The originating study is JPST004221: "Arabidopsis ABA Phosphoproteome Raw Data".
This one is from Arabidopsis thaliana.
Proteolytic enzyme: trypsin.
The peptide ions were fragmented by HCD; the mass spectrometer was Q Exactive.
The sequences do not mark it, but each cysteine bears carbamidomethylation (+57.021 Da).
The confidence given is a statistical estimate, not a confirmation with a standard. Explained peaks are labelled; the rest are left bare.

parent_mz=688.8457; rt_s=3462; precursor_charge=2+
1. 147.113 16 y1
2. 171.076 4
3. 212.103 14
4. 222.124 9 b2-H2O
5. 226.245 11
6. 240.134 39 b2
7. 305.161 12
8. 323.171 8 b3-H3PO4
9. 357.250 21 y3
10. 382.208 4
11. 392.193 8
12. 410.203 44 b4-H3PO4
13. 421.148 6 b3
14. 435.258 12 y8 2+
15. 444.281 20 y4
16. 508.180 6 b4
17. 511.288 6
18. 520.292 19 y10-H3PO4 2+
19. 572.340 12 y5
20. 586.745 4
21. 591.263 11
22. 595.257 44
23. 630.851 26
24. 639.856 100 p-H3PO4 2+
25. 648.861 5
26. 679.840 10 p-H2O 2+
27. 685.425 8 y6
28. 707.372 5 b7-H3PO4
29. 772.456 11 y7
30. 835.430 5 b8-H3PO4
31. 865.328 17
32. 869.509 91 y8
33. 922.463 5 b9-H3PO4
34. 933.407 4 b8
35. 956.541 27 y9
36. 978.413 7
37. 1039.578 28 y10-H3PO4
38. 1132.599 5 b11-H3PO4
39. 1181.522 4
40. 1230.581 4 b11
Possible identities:
#1 (pyro)-QKT(ph)SPSLQSPLK	0.98
Precursor error: +1.5 ppm
Matched intensity: 74%
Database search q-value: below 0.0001
Precursor neutral mass: 1375.677 Da